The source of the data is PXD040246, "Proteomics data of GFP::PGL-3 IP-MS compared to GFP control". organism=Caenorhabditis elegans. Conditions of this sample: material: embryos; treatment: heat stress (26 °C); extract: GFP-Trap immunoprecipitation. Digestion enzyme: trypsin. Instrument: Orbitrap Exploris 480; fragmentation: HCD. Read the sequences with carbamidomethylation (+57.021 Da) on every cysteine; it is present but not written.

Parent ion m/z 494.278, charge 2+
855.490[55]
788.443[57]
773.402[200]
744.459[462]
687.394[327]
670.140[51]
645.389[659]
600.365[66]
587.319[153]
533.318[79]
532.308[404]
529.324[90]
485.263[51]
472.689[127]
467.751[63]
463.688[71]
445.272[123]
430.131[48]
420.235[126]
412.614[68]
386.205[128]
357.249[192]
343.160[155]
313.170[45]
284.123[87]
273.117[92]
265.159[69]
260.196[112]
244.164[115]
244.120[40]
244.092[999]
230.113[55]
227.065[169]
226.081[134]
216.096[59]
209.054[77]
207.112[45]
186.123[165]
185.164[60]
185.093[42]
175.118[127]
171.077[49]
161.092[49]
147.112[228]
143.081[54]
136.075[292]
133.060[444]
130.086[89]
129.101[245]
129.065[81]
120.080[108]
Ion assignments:
147.112  y1 +K
260.196  y2 +L
445.272  y4 +GQ
532.308  y5 +S
645.389  y6 +L
744.459  y7 +V
244.092  b2 +DQ
343.160  b3 +V
129.101  y1-H2O
130.086  y1-NH3
855.490  y8-NH3
226.081  b2-H2O
227.065  b2-NH3
216.096  a2
485.263  precursor-H2O²⁺
273.117  internal SGQ
Candidates, best first:
- DQVLSGQLK	confident
Modified residues: none
Molecular formula: C42H74N12O15
Monoisotopic mass: 986.5397 Da
Neutral mass: 986.541 Da
Order not shown by the fragments: D1-Q2, G6-Q7